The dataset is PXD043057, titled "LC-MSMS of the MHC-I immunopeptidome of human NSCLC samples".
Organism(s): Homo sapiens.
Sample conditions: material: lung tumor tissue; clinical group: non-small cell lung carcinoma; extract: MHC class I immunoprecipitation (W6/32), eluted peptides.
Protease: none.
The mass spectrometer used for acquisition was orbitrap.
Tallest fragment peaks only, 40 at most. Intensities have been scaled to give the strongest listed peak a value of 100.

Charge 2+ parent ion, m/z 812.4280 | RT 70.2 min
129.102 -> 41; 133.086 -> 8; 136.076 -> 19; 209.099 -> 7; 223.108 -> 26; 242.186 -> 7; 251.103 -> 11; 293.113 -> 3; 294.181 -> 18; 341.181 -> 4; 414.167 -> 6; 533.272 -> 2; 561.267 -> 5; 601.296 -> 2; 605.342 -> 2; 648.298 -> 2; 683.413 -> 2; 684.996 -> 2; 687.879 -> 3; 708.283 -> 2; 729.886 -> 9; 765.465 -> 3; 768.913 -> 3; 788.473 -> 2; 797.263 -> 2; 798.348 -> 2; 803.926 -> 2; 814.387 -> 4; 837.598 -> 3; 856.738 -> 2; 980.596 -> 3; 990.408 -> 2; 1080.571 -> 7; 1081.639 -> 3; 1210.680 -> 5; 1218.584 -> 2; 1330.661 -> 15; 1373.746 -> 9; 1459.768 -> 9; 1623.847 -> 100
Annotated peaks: imm. Y = 136.076; a2 = 223.108; b2 = 251.103; y2 = 294.181; b3 = 414.167; b12++ = 729.886; y6 = 765.465; y12++ = 768.913; precursor-NH3++ = 803.926; y8 = 980.596; b8 = 990.408; y9 = 1081.639; y10 = 1210.680; b11 = 1330.661; y11 = 1373.746; precursor = 1623.847
Ranked matches:
1. SYYETSKMKVLKF	very high
Bonds covered: 9 of 12
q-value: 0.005
Organism: Homo sapiens
Order not shown by the fragments: S6-K7, K9-L11